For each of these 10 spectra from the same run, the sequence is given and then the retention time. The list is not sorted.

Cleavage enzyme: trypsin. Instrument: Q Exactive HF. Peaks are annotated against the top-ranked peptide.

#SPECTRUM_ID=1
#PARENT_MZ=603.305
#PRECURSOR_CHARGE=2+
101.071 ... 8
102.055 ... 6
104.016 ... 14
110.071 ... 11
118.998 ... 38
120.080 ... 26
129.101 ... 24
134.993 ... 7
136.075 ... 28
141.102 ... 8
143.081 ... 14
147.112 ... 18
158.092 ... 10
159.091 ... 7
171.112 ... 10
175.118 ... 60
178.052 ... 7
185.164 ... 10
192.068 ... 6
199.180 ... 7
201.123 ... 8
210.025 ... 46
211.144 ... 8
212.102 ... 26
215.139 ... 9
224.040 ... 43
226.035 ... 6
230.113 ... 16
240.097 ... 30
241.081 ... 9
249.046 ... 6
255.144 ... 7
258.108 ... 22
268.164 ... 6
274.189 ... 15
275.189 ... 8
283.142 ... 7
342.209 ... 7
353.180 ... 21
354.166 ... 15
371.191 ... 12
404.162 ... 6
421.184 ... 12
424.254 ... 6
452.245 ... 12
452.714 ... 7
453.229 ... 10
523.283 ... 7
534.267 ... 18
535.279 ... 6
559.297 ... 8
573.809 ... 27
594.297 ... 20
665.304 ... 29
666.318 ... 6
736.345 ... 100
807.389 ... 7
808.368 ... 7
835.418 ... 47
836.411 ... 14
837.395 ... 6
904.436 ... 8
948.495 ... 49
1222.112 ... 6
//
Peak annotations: 736.345 = y6, 175.118 = y1, 948.495 = y8, 835.418 = y7, 240.097 = b2-H2O, 665.304 = y5, 258.108 = b2, 353.180 = b3-H2O, 594.297 = parent-H2O²⁺, 534.267 = y4, 230.113 = a2, 354.166 = b3-NH3, 371.191 = b3, 452.245 = b4-H2O, 421.184 = y3, 453.229 = b4-NH3, 158.092 = y1-NH3, 171.112 = internal VA, 241.081 = b2-NH3, 101.071 = a1, 523.283 = b5-H2O, 102.055 = immonium E, 404.162 = y3-NH3
First choice: QELVAMLMDR
Match probability: 0.99
tR = 50.0 min

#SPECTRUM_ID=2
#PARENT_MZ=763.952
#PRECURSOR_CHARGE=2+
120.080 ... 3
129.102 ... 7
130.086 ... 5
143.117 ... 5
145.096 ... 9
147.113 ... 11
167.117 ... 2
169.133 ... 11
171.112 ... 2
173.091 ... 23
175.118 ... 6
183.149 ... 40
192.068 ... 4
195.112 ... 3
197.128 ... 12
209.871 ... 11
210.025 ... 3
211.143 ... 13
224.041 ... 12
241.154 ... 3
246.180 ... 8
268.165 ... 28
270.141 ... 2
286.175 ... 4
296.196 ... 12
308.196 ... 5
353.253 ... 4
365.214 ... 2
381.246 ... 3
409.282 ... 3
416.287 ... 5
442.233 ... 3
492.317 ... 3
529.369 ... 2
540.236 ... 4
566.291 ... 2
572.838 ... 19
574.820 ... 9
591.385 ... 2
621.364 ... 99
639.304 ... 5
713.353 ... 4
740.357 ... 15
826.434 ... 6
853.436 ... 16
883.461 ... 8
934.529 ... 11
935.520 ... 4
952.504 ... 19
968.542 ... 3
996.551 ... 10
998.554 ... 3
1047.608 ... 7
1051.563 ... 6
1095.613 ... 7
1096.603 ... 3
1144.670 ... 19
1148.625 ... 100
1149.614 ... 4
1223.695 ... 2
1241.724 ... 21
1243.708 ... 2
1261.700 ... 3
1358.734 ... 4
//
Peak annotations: 621.364 = y12²⁺, 183.149 = internal LP-CO, 268.165 = b3-H2O, 173.091 = b2, 1241.724 = y12, 1144.670 = y11, 572.838 = y11²⁺, 211.143 = internal LP, 934.529 = y9, 147.113 = y1, 145.096 = a2, 246.180 = y2, 129.102 = y1-H2O, 1047.608 = y10, 308.196 = internal LPP, 143.117 = internal LG-CO, 416.287 = y4, 130.086 = y1-NH3, 286.175 = b3, 120.080 = immonium F, 195.112 = internal PP, 171.112 = internal LG, 529.369 = y5, 167.117 = internal PP-CO, 365.214 = b4-H2O, 566.291 = internal PPLGNS
First choice: TALPPLGNSFIGLVK
Match probability: 0.99
tR = 54.0 min

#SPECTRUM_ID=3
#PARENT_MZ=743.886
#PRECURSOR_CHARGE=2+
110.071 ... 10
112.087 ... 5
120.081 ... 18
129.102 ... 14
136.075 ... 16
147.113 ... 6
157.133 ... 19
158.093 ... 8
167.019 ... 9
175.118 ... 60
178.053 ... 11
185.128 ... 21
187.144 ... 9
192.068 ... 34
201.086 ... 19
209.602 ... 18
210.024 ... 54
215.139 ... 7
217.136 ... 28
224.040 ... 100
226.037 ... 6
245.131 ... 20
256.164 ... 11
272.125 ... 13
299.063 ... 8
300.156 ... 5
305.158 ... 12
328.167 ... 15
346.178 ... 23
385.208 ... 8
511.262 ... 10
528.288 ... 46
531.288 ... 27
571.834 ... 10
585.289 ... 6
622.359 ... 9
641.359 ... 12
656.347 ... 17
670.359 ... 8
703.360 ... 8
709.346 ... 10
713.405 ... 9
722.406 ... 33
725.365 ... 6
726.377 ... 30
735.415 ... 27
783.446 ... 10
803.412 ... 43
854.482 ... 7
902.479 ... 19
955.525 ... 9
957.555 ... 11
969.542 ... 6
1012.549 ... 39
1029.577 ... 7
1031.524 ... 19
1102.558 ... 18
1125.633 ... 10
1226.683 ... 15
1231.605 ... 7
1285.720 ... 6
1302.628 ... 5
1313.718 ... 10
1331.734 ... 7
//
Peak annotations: 175.118 = y1, 528.288 = y4, 803.412 = y6, 185.128 = b2, 157.133 = a2, 1031.524 = y8, 902.479 = y7, 1102.558 = y9, 120.081 = immonium F, 656.347 = y5, 272.125 = internal AEA, 256.164 = b3, 511.262 = y4-NH3, 385.208 = b4, 158.093 = y1-NH3, 1231.605 = y10, 585.289 = b6, 300.156 = internal AEV, 112.087 = immonium R-NH3, 1302.628 = y11
First choice: ALAEAEVFQPQQR
Match probability: 0.99
tR = 35.0 min

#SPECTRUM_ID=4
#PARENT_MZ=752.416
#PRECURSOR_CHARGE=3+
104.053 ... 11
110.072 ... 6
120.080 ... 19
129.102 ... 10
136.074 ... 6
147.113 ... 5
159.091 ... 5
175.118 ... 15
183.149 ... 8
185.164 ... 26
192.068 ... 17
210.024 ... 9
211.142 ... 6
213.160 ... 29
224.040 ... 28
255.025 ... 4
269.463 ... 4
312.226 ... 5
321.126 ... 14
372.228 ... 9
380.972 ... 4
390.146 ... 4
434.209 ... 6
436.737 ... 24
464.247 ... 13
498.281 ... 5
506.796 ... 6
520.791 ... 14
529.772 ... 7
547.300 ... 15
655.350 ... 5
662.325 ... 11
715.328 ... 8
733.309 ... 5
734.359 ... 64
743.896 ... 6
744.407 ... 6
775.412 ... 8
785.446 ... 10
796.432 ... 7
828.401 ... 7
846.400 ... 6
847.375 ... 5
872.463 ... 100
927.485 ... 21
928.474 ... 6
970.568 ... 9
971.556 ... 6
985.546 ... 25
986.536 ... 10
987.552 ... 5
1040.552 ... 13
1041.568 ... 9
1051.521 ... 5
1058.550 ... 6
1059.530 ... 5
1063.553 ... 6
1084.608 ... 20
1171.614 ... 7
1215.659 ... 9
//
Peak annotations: 872.463 = y7, 213.160 = b2, 185.164 = a2, 985.546 = y8, 436.737 = y7²⁺, 927.485 = b9, 1084.608 = y9, 175.118 = y1, 547.300 = y4, 520.791 = b10²⁺, 464.247 = b9²⁺, 662.325 = y5, 104.053 = immonium M, 1215.659 = y10, 775.412 = y6, 183.149 = internal LP-CO, 1171.614 = b11, 211.142 = internal LP, 312.226 = b3
First choice: VLVSDKGNNLMVLPLDQMLR
Match probability: 0.99
tR = 54.2 min

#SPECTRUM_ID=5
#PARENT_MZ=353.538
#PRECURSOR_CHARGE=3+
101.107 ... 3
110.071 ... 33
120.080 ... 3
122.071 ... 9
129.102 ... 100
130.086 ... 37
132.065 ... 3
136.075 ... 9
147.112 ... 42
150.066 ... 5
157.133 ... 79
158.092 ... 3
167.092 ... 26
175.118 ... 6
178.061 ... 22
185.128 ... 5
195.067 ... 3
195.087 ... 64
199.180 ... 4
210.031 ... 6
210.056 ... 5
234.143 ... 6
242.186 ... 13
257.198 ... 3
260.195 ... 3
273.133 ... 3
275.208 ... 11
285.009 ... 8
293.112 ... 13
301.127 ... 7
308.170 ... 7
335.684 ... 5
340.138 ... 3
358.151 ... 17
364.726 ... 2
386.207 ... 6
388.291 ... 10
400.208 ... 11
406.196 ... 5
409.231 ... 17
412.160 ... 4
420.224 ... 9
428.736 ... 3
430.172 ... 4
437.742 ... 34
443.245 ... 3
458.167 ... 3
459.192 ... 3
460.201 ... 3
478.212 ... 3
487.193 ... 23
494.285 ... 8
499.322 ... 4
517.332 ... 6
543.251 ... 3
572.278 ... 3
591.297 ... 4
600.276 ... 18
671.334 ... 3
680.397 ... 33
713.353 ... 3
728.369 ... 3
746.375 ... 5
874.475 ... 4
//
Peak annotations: 129.102 = y1-H2O, 157.133 = a2, 195.087 = internal GH, 147.112 = y1, 130.086 = y1-NH3, 437.742 = y7²⁺, 110.071 = immonium H, 680.397 = y5, 167.092 = internal GH-CO, 487.193 = internal GHYE, 358.151 = internal GHY, 409.231 = y6²⁺, 293.112 = internal YE, 242.186 = internal LK, 275.208 = y2, 388.291 = y3, 136.075 = immonium Y, 494.285 = y8²⁺, 308.170 = internal IGH, 301.127 = internal HY, 517.332 = y4, 406.196 = internal YEL, 185.128 = b2, 412.160 = internal HYE-H2O, 430.172 = internal HYE, 874.475 = y7, 499.322 = y4-H2O, 543.251 = internal HYEL, 428.736 = y7-H2O²⁺, 257.198 = y2-H2O, 273.133 = internal HY-CO, 101.107 = immonium K
First choice: AIGHYELKK
Match probability: 0.99
tR = 18.7 min

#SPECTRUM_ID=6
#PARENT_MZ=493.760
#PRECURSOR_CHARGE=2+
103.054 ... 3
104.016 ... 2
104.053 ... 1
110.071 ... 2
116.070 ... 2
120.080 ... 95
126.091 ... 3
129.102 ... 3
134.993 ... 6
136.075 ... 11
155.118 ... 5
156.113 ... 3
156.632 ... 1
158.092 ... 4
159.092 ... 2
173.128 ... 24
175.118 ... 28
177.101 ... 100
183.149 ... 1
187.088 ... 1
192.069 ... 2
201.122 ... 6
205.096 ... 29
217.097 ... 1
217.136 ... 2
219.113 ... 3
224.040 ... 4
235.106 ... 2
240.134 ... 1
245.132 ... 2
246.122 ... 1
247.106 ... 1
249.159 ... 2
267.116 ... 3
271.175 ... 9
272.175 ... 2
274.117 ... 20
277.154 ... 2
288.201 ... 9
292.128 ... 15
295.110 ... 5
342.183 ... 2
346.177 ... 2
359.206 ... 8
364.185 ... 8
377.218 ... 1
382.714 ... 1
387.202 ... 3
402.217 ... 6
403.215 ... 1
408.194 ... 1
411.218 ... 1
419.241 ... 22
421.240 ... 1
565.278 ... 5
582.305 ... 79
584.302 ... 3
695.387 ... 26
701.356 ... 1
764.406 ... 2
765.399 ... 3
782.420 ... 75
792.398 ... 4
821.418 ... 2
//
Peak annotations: 177.101 = a2, 120.080 = immonium F, 582.305 = y4, 782.420 = y6, 205.096 = b2, 175.118 = y1, 695.387 = y5, 173.128 = internal SL-CO, 419.241 = y3, 274.117 = b3-H2O, 292.128 = b3, 136.075 = immonium Y, 288.201 = y2, 271.175 = y2-NH3, 364.185 = internal SLY, 201.122 = internal SL, 402.217 = y3-NH3, 295.110 = internal YM, 565.278 = y4-NH3, 158.092 = y1-NH3, 267.116 = internal YM-CO, 765.399 = y6-NH3, 387.202 = b4-H2O, 346.177 = internal SLY-H2O, 764.406 = y6-H2O, 277.154 = internal LY, 245.132 = internal ML, 235.106 = internal FS, 217.136 = internal ML-CO, 249.159 = internal LY-CO, 408.194 = internal LYM, 104.053 = immonium M, 187.088 = b2-H2O, 217.097 = internal FS-H2O
First choice: GFSLYMLR
Match probability: 0.99
tR = 48.8 min

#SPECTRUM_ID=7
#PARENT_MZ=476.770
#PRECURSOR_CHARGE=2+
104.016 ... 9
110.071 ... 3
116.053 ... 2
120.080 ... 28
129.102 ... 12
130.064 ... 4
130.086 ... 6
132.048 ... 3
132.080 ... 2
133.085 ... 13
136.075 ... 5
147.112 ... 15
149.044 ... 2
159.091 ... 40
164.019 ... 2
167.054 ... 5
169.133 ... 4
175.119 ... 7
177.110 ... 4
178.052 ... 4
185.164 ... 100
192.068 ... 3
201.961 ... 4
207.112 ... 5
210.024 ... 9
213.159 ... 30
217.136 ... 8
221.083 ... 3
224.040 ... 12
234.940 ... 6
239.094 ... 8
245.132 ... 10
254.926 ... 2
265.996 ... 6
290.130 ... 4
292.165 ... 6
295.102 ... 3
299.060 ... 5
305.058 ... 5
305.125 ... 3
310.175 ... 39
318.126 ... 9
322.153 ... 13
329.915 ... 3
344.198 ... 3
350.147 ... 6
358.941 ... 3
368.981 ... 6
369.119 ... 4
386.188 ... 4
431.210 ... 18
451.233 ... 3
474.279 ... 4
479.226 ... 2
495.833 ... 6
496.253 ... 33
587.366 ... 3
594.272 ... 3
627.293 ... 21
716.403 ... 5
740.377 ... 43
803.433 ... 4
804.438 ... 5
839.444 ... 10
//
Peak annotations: 185.164 = a2, 740.377 = y5, 159.091 = immonium W, 310.175 = y2, 496.253 = y3, 213.159 = b2, 627.293 = y4, 431.210 = internal LMW, 147.112 = y1, 322.153 = internal WY-CO, 129.102 = y1-H2O, 245.132 = internal LM, 839.444 = y6, 318.126 = internal MW, 217.136 = internal LM-CO, 130.086 = y1-NH3, 350.147 = internal WY, 292.165 = y2-H2O, 136.075 = immonium Y, 290.130 = internal MW-CO, 344.198 = internal VLM, 594.272 = internal LMWY, 479.226 = y3-NH3
First choice: LVLMWYK
Match probability: 0.99
tR = 48.0 min

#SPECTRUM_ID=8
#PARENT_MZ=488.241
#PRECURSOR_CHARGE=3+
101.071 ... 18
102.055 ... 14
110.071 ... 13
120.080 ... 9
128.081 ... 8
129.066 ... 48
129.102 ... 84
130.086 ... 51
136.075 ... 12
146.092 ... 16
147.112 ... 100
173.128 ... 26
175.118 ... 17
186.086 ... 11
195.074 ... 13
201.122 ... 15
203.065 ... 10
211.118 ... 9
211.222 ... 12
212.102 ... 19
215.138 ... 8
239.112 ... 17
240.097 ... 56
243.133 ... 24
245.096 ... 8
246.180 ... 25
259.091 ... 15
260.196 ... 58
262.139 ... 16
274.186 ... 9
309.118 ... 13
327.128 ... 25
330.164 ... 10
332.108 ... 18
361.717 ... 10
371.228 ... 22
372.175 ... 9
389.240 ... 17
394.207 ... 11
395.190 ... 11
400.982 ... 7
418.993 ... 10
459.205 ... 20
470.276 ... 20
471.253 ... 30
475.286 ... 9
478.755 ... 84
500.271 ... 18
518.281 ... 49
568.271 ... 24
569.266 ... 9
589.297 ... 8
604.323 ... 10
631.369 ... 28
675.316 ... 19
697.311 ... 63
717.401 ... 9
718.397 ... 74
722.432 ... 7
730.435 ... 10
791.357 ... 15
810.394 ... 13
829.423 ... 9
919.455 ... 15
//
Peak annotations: 147.112 = y1, 129.102 = y1-H2O, 130.086 = y1-NH3, 173.128 = a2, 675.316 = y12²⁺, 262.139 = y2, 201.122 = b2, 791.357 = y7, 919.455 = y8, 102.055 = immonium E, 589.297 = y5
First choice: LSDEVKDSPMVDK
Match probability: 0.99
tR = 23.8 min

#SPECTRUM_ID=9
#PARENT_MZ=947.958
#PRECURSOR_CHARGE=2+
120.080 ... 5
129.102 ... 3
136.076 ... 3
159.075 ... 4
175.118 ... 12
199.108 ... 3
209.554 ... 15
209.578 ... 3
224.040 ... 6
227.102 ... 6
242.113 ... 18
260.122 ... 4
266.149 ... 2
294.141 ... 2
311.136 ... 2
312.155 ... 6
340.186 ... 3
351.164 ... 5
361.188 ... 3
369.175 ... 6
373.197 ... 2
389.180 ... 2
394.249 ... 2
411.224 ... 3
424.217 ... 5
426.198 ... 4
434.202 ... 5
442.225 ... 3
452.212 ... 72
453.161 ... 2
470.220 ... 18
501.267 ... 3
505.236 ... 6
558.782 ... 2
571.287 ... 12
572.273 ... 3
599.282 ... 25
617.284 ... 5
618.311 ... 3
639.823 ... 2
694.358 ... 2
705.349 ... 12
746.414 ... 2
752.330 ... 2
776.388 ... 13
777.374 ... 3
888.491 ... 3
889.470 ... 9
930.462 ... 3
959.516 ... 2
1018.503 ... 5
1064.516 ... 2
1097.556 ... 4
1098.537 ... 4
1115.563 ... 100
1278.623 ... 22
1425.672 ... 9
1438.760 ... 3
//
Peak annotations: 1115.563 = y10, 452.212 = b5-H2O, 599.282 = b6-H2O, 1278.623 = y11, 242.113 = internal TGT-H2O, 470.220 = b5, 776.388 = y7, 705.349 = y6, 175.118 = y1, 889.470 = y8, 1425.672 = y12, 505.236 = y4, 369.175 = b4, 227.102 = internal PE, 312.155 = b3, 1018.503 = y9, 351.164 = b4-H2O, 617.284 = b6, 120.080 = immonium F, 1098.537 = y10-NH3, 260.122 = internal TGT, 1097.556 = y10-H2O, 159.075 = internal TG, 411.224 = internal PELA, 618.311 = y5, 340.186 = internal PEL, 199.108 = internal PE-CO, 442.225 = a5, 136.076 = immonium Y, 294.141 = b3-H2O, 639.823 = y11²⁺, 311.136 = internal FY
First choice: [Gln->pyro-Glu]-QVTGTFYPELASLNTDR
Match probability: 0.90
tR = 56.7 min

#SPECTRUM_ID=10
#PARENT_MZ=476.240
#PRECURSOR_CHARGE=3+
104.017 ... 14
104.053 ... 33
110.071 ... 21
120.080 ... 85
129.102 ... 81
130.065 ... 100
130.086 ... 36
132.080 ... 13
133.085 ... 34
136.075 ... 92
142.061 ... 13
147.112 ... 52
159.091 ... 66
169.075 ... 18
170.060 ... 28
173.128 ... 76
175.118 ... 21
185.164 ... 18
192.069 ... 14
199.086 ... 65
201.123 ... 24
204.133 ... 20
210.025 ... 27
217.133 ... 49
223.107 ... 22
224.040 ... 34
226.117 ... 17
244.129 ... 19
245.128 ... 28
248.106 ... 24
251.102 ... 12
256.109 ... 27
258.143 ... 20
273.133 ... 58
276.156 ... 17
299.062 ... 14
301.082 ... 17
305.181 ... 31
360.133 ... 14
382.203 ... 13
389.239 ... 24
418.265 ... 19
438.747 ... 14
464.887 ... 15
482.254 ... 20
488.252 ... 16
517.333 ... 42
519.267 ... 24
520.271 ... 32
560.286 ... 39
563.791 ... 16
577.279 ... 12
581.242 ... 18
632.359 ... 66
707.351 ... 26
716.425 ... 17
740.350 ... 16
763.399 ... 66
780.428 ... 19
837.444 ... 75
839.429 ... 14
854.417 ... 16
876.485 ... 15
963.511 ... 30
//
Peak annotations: 136.075 = immonium Y, 129.102 = y1-H2O, 763.399 = y6, 632.359 = y5, 159.091 = immonium W, 273.133 = a2, 147.112 = y1, 517.333 = y4, 130.086 = y1-NH3, 104.053 = immonium M, 963.511 = y8, 389.239 = y3, 258.143 = y2-H2O, 482.254 = y8²⁺, 276.156 = y2, 563.791 = y9²⁺, 488.252 = internal LMDK, 876.485 = y7, 438.747 = y7²⁺, 382.203 = y6²⁺
First choice: NWYSLMDKIEK
Match probability: 0.99
tR = 43.3 min